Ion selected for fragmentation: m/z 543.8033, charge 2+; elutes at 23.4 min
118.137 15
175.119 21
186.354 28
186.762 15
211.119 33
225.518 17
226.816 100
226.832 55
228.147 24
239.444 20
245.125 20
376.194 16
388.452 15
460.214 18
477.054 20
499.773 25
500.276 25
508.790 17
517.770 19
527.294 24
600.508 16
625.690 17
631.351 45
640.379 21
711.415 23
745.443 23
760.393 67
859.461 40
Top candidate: ARVEALANSR (prob. 99%)
Elemental formula: C44H79N17O15
Monoisotopic mass: 1085.5942 Da
Intensity explained: 49%
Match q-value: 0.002
Protein: Major outer membrane protein (Bd0427, Q6MQN4)
Organism: Bdellovibrio bacteriovorus
Observed mass: 1085.592 Da
Residues whose order the peaks leave open: A1-R2, N8-S9
Fragment matches: {"175.119": "y1", "376.194": "y3", "631.351": "y6", "760.393": "y7", "859.461": "y8", "228.147": "b2", "527.294": "b5", "640.379": "b6", "711.415": "b7", "245.125": "y2-NH3", "499.773": "y9-NH3²⁺", "211.119": "b2-NH3", "500.276": "y9-NH3²⁺ iso1"}

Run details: Proteins were cut into peptides with trypsin. Mass spectrometer used: Orbitrap Fusion Lumos.